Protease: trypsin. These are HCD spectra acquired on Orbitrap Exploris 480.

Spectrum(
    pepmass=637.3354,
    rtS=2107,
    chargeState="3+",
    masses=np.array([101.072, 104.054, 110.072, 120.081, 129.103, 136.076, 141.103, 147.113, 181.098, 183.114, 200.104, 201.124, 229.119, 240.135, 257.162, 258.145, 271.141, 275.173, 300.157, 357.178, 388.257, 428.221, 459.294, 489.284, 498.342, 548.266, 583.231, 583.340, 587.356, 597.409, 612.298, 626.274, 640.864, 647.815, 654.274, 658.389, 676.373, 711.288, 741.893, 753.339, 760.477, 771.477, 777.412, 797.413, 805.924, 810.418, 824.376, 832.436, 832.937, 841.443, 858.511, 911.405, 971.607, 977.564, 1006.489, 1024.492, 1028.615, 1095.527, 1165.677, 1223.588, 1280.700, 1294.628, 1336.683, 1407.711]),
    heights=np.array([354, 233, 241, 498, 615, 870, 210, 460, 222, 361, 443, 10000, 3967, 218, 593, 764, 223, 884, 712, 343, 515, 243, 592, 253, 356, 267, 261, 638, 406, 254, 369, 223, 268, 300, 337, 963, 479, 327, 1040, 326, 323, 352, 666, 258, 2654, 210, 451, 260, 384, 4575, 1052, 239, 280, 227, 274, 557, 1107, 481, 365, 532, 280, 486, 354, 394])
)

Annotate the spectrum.
147.113 = y1 +K; 275.173 = y2 +Q; 388.257 = y3 +I; 459.294 = y4 +A; 587.356 = y5 +Q; 658.389 = y6 +A; 771.477 = y7 +I; 858.511 = y8 +S; 1028.615 = y10 +GI; 1165.677 = y11 +H; 583.340 = y11++; 1280.700 = y12 +D; 676.373 = y13++ +A; 741.893 = y14++ +M; 777.412 = y15++ +A; 805.924 = y16++ +G; 841.443 = y17++ +A; 229.119 = b2 +DL; 300.157 = b3 +A; 357.178 = b4 +G; 428.221 = b5 +A; 129.103 = y1-H2O; 257.162 = y2-H2O; 258.145 = y2-NH3; 797.413 = y16-NH3++; 832.436 = y17-H2O++; 832.937 = y17-NH3++; 201.124 = a2; 200.104 = internal AQ; 271.141 = internal AQA; 101.072 = immonium Q; 104.054 = immonium M; 110.072 = immonium H

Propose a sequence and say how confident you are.
DLAGAMADHGISIAQAIQK, 0.99

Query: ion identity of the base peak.
That's a2 at m/z 201.124, in other words the first 2 residues (DL), charge 1+, minus CO.